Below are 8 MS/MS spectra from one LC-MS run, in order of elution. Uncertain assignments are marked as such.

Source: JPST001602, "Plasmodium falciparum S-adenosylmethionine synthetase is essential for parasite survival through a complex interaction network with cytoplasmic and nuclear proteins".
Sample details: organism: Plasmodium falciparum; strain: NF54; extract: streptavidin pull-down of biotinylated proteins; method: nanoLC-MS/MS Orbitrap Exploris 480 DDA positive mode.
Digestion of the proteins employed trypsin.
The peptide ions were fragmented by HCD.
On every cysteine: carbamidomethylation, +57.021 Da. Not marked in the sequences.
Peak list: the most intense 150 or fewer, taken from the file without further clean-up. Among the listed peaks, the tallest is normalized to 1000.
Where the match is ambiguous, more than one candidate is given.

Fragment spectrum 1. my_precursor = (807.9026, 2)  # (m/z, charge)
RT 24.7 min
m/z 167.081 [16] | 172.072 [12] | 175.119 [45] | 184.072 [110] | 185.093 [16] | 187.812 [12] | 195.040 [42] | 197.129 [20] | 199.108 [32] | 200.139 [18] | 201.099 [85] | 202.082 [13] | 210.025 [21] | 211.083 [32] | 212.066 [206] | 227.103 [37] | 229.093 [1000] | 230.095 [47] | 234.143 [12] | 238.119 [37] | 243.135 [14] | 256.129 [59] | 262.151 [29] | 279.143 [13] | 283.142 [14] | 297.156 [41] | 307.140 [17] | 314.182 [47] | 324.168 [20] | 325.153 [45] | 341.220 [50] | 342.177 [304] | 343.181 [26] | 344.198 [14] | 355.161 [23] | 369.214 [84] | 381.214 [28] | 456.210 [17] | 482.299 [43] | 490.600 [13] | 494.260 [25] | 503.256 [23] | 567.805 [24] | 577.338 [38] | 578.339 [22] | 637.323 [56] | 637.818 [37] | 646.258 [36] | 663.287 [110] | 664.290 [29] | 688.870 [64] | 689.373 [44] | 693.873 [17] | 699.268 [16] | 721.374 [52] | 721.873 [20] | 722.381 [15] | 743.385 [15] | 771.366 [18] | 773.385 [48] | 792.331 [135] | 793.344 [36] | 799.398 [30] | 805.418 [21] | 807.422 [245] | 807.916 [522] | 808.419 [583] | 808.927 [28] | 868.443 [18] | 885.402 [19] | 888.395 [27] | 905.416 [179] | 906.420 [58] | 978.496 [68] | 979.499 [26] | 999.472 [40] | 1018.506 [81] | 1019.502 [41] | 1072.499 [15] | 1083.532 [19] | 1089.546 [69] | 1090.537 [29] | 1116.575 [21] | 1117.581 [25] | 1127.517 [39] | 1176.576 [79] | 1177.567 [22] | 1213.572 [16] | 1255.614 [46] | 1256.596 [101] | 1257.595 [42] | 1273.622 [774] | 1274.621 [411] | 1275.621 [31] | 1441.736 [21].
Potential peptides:
1) NNIPSAIIECNNQK (confident, 99%)
Formula: C66H111N21O24S
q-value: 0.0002
Fragment matches:
  167.08 PS-H2O internal
  185.09 PS internal
  201.10 a2
  211.08 b2-H2O
  212.07 b2-NH3
  229.09 b2
  230.10 b2 isotope
  238.12 PSA-H2O internal
  243.14 IE internal
  256.13 PSA internal
  314.18 a3
  324.17 b3-H2O
  325.15 b3-NH3
  342.18 b3
  343.18 b3 isotope
  369.21 IPSA internal
  482.30 PSAII internal
  503.26 y4
  637.32 y11^2+
  646.26 y5-NH3
  663.29 y5
  664.29 y5 isotope
  792.33 y6
  799.40 prec-NH3^2+
  888.40 y7-NH3
  905.42 y7
  906.42 y7 isotope
  1018.51 y8
  1019.50 y8 isotope
  1072.50 y9-NH3
  1089.55 y9
  1176.58 y10
  1255.61 y11-H2O
  1256.60 y11-NH3
  1257.60 y11-NH3 isotope
  1273.62 y11
  1274.62 y11 isotope
  1275.62 y11 2nd isotope

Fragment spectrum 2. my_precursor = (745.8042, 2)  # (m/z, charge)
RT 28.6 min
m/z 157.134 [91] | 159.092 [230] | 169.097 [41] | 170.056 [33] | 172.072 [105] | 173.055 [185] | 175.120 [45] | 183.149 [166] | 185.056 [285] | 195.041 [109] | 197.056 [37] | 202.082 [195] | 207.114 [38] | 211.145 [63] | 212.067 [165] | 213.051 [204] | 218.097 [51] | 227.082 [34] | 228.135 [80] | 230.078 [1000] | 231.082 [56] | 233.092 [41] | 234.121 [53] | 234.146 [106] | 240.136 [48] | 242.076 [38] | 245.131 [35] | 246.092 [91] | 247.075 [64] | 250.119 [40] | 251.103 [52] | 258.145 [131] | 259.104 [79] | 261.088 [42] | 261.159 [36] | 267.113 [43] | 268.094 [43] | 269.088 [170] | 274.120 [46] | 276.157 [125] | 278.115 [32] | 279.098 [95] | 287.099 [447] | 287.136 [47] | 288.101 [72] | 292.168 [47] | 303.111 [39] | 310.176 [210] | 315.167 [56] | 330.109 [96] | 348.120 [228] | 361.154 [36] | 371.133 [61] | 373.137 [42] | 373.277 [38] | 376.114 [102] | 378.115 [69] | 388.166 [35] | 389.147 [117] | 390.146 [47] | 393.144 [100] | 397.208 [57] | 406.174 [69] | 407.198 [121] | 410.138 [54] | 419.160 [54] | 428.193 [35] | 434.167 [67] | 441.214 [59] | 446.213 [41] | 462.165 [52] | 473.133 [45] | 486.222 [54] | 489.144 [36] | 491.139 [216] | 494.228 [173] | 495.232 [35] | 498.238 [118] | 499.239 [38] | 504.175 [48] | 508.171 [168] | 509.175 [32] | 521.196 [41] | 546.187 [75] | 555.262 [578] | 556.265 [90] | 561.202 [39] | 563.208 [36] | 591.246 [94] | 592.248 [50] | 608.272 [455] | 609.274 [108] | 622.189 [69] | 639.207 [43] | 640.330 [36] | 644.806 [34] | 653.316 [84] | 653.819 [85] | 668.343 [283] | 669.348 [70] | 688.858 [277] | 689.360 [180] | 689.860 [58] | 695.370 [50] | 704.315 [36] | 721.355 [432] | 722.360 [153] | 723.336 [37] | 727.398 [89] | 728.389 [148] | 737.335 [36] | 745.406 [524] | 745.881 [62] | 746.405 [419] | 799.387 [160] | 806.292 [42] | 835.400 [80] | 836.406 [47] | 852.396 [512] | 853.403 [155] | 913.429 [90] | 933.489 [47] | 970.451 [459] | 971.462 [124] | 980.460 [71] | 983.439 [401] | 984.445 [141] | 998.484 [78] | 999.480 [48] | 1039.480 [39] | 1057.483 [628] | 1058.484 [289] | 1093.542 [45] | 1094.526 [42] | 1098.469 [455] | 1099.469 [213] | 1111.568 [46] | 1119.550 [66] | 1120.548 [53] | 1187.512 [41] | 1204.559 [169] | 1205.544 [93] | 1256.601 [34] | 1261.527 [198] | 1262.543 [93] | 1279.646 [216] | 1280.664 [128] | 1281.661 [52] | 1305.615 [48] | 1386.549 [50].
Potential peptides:
1) DNYDMMINSMEK (confident, 99%)
Formula: C60H95N15O23S3
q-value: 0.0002
Fragment matches:
  202.08 a2
  212.07 b2-H2O
  213.05 b2-NH3
  230.08 b2
  231.08 b2 isotope
  258.15 y2-H2O
  276.16 y2
  315.17 INS internal
  376.11 b3-NH3
  378.12 DMM internal
  393.14 b3
  407.20 y3
  410.14 YDM internal
  462.17 NSME internal
  491.14 b4-NH3
  494.23 y4
  495.23 y4 isotope
  508.17 b4
  509.18 b4 isotope
  591.25 y5-NH3
  592.25 y5-NH3 isotope
  608.27 y5
  609.27 y5 isotope
  622.19 b5-NH3
  639.21 b5
  721.36 y6
  722.36 y6 isotope
  852.40 y7
  853.40 y7 isotope
  983.44 y8
  984.45 y8 isotope
  1098.47 y9
  1099.47 y9 isotope
  1261.53 y10
Further peaks fit a co-eluting peptide: DGNFSGNMIGGMYK, 2+, precursor 745.83. Ions: b2 173.06, b3 287.10, y2 310.18, b4 434.17, y4 498.24, y5 555.26, y6 668.34, y7 799.39, y8 913.43, y9 970.45, y10 1057.48, y11 1204.56

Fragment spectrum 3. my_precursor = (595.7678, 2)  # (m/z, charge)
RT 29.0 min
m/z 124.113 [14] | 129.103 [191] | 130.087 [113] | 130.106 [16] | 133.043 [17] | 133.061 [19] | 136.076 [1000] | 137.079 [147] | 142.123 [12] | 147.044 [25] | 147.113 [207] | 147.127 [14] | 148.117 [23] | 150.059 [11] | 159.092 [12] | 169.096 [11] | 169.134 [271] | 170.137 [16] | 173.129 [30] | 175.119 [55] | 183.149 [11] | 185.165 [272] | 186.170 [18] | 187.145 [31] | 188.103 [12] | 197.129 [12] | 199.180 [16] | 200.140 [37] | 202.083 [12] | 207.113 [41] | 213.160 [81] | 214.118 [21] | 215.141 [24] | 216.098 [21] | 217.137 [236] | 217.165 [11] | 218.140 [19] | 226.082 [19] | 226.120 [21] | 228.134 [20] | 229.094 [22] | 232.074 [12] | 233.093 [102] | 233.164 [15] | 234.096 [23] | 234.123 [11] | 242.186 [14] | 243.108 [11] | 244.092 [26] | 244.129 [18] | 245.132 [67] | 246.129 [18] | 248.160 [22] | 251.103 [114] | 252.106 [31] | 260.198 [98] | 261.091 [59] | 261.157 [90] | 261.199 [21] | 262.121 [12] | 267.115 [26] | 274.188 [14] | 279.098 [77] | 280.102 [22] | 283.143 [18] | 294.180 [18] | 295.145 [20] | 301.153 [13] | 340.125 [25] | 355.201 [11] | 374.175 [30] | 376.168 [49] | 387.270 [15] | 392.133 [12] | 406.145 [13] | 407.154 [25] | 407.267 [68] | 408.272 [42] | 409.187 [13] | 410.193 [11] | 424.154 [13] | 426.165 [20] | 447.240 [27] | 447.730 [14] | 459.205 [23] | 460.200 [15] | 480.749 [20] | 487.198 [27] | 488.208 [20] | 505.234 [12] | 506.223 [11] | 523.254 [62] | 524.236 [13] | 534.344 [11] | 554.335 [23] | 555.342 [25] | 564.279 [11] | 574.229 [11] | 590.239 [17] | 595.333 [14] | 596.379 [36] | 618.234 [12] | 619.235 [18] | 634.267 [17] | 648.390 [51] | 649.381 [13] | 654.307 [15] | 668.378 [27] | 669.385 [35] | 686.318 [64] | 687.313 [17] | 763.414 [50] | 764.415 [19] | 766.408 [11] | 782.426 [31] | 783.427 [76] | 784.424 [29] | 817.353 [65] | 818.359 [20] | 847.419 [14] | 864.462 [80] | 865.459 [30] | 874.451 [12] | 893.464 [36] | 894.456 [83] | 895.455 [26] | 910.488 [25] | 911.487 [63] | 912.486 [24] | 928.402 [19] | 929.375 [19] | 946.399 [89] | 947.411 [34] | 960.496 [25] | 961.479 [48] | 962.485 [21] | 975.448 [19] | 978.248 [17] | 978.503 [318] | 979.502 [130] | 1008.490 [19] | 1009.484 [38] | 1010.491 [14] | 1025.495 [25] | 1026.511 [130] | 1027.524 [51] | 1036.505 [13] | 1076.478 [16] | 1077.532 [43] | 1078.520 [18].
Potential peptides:
1) LMEMYFDNK (confident, 99%)
Formula: C53H79N11O16S2
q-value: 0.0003
Fragment matches:
  129.10 y1-H2O
  130.09 y1-NH3
  130.11 y1-H2O isotope
  136.08 immonium Y
  137.08 immonium Y isotope
  147.11 y1
  148.12 y1 isotope
  217.14 a2
  218.14 a2 isotope
  244.13 y2-NH3
  245.13 b2
  261.16 y2
  374.18 b3
  392.13 MEM internal
  406.15 EMY-H2O internal
  409.19 y6^2+
  424.15 EMY internal
  426.17 YFD internal
  487.20 b4-H2O
  505.23 y4-H2O
  506.22 y4-NH3
  523.25 y4
  686.32 y5
  817.35 y6
  818.36 y6 isotope
  928.40 y7-H2O
  929.38 y7-NH3
  946.40 y7
Further peaks fit a co-eluting peptide: YDQNNFFLK, 2+, precursor 594.79. Ions: y2 260.20, b2 279.10, b3 407.15, y3 407.27, y4 554.34, y5 668.38, y6 782.43

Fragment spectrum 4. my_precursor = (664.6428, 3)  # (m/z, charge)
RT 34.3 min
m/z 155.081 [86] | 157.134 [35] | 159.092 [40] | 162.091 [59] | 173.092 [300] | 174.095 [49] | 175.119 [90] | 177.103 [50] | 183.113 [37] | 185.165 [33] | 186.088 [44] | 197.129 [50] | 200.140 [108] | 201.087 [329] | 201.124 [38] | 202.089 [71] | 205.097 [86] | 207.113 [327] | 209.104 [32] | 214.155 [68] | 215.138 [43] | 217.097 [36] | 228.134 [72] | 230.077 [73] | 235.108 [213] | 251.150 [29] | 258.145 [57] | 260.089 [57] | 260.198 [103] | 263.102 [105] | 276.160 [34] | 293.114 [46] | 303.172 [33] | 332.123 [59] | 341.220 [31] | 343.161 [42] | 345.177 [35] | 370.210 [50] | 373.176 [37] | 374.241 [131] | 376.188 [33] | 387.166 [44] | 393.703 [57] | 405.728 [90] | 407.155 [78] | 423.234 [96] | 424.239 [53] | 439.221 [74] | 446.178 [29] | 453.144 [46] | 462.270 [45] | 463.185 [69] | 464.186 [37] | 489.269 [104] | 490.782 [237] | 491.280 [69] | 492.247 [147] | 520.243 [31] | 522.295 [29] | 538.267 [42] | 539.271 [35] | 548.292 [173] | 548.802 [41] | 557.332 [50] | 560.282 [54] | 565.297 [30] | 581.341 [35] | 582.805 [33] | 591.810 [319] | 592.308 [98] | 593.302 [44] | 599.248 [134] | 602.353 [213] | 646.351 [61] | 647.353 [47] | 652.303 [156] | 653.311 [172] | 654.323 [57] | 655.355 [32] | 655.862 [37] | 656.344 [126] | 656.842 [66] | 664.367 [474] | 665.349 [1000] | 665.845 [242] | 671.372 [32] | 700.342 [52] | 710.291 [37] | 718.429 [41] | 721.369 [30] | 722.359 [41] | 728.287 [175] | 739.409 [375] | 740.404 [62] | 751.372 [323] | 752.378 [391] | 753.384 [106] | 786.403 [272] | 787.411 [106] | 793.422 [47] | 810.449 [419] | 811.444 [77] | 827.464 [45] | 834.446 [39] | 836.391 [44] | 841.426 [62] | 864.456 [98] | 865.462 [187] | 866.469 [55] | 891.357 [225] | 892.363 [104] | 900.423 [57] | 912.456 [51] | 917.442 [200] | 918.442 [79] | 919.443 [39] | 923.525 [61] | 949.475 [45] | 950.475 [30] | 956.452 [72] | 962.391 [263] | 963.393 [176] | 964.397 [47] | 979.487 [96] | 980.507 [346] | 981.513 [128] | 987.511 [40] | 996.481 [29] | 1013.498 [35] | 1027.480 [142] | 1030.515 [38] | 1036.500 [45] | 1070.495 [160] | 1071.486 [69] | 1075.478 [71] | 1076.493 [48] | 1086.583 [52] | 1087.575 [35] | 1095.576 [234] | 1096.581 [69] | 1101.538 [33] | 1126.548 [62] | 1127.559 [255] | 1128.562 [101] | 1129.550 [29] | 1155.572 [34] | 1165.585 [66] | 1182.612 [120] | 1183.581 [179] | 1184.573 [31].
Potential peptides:
1) KDSLLNDMLAYECYEK (confident, 99%)
Formula: C86H134N20O30S2
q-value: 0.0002
Fragment matches:
  258.15 y2-H2O
  276.16 y2
  303.17 a3
  393.70 b7^2+
  439.22 y3
  446.18 y6^2+
  557.33 b5
  599.25 y4
  671.37 b6
  710.29 y5-H2O
  728.29 y5
  786.40 b7
  787.41 b7 isotope
  891.36 y6
  892.36 y6 isotope
  900.42 b8-NH3
  917.44 b8
  918.44 b8 isotope
  919.44 b8 2nd isotope
  962.39 y7
  963.39 y7 isotope
  964.40 y7 2nd isotope
  1013.50 b9-NH3
  1030.52 b9
  1075.48 y8

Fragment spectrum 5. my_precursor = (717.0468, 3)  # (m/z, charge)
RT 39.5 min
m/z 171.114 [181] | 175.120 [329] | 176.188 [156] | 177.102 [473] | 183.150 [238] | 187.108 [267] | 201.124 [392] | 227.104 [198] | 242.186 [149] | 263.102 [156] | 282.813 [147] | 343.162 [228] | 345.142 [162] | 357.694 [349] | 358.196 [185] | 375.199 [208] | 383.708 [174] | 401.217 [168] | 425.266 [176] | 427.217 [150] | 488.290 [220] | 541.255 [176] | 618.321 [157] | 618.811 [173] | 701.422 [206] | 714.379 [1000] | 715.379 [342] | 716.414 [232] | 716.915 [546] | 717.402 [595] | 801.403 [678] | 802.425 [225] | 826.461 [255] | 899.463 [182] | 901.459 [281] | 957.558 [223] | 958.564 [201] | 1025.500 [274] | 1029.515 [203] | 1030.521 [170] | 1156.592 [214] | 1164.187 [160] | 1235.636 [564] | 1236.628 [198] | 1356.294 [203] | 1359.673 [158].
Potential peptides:
1) LKLDNIEFFDISPELNNK (fairly confident, 90%)
Formula: C98H153N23O31
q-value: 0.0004
Fragment matches:
  242.19 b2
  343.16 LDN internal
  357.69 y6^2+
  358.20 y6^2+ isotope
  375.20 y3
  427.22 ISPE internal
  488.29 y4
  618.32 b10^2+
  714.38 y6
  715.38 y6 isotope
  801.40 y7
  826.46 b7
  1029.52 y9
  1030.52 y9 isotope
  1235.64 b10

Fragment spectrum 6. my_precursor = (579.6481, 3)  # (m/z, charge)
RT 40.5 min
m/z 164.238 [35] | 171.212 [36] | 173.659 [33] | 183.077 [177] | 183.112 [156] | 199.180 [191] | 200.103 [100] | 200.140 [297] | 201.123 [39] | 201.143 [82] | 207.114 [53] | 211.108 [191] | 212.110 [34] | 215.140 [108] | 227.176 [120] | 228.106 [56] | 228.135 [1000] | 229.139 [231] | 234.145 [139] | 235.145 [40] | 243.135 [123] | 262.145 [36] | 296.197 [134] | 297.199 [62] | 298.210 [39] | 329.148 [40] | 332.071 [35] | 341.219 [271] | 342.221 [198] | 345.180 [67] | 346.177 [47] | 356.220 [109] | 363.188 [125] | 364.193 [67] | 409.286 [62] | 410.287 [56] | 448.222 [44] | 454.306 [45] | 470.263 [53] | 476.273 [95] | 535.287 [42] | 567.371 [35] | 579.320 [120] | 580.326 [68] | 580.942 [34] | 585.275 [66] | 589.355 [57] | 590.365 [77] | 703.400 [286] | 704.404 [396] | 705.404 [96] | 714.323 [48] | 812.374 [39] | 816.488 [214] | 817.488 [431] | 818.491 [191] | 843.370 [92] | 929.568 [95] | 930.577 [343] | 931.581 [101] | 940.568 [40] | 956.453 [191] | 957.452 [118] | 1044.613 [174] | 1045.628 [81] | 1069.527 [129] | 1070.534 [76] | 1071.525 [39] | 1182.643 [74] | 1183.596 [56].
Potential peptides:
1) AQELLLILEEHWDK (fairly confident, 90%)
Formula: C80H125N19O24
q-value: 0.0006
Fragment matches:
  183.08 b2-NH3
  200.10 b2
  262.15 y2
  329.15 b3
  448.22 y3
  585.28 y4
  714.32 y5
  843.37 y6
  956.45 y7
  957.45 y7 isotope
  1069.53 y8
  1070.53 y8 isotope
  1182.64 y9
Further peaks fit a co-eluting peptide: LNIINLLESK, 2+, precursor 578.85. Ions: b2 228.14, y2 234.15, b3 341.22, y3 363.19, b4 454.31, y4 476.27, y5 589.36, y6 703.40, y7 816.49, y8 929.57

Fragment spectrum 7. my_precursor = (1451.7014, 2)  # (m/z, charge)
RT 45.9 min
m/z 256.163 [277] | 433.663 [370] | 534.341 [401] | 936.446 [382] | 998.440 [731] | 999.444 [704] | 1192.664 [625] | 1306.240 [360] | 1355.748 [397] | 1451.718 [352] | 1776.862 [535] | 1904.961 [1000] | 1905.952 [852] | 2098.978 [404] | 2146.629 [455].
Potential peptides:
1) IGLHLPDLSFVYEEYQPTYVNEEF (tentative, 60%)
2) something unlisted (tentative, 40%)
Fragment matches:
  534.34 b5
  998.44 y8
  999.44 y8 isotope
  1192.66 b11
  1355.75 b12
  1776.86 b15
  1904.96 b16
  1905.95 b16 isotope

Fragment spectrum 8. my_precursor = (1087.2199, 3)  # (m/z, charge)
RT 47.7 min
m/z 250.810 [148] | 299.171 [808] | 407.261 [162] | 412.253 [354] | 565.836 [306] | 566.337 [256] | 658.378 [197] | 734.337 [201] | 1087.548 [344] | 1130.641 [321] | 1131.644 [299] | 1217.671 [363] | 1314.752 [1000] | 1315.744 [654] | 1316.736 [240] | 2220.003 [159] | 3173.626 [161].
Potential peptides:
1) NAIIIDYNDIFNDFNYPSPVNNSVILFK (tentative, 60%)
2) something unlisted (tentative, 40%)
Fragment matches:
  299.17 b3
  407.26 y3
  412.25 b4
  565.84 y10^2+
  566.34 y10^2+ isotope
  1130.64 y10
  1131.64 y10 isotope
  1217.67 y11
  1314.75 y12